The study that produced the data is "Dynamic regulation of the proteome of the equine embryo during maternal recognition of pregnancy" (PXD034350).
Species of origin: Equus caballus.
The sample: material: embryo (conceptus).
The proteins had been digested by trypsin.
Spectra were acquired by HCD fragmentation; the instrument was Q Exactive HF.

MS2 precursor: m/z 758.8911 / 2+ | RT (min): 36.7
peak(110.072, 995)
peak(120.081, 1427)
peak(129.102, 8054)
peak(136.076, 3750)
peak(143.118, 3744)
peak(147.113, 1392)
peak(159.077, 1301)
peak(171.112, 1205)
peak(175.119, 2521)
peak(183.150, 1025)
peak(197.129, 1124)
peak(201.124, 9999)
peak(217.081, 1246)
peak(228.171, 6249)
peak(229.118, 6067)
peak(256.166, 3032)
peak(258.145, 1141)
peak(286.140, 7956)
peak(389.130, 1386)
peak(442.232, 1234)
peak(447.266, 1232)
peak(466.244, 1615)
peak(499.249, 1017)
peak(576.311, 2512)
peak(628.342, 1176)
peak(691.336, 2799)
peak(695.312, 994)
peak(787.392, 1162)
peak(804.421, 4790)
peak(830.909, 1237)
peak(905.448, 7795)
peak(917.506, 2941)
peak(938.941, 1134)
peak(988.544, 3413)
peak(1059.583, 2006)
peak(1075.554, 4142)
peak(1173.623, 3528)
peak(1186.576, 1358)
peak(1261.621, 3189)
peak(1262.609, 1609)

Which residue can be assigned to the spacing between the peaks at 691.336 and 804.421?
With a residue mass of 113.084, leucine or isoleucine (L/I) matches the gap of 113.085.

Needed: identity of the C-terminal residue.
K = lysine.

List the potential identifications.
1) EDVNAAILDESGRK (0.90)

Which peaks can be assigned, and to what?
129.102 y1-H2O, 147.113 y1, 217.081 a2, 256.166 internal-AAI, 389.130 internal-DESG, 447.266 y4, 576.311 y5, 628.342 y12-NH3++, 691.336 y6, 787.392 y7-NH3, 804.421 y7, 917.506 y8, 988.544 y9, 1059.583 y10, 1173.623 y11

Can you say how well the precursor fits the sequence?
Compared with the calculated m/z (758.8837), the error amounts to +9.7 ppm.